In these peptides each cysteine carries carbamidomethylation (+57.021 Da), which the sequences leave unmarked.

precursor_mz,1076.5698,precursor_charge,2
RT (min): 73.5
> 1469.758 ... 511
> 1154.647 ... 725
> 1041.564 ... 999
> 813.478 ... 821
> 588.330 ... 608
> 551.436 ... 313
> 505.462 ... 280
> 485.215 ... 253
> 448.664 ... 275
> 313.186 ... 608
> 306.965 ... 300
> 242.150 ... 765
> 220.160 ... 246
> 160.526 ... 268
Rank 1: LQALEQAEDLPMPKPDKTK, probability 0.90
Modifications: none
Chemical formula: C94H158N24O31S
Intensity explained: 72%
Precursor neutral mass: 2151.125 Da
Residues whose order the peaks leave open: L1-Q2, L4-Q6, A7-D9, P11-M12, P13-K14, P15-K19
Identified fragments:
1041.564 y9
813.478 y7
242.150 b2
1154.647 y10
313.186 b3
588.330 y5
1469.758 y13

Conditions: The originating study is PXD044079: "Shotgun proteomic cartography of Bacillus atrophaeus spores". Sampled organism(s): Bacillus atrophaeus ATCC 9372. Conditions of this sample: strain: ATCC 9372; material: spores; extract: SDS-PAGE single band, trypsin digest. Proteins were cut into peptides with trypsin. The measurements were made on Q Exactive HF.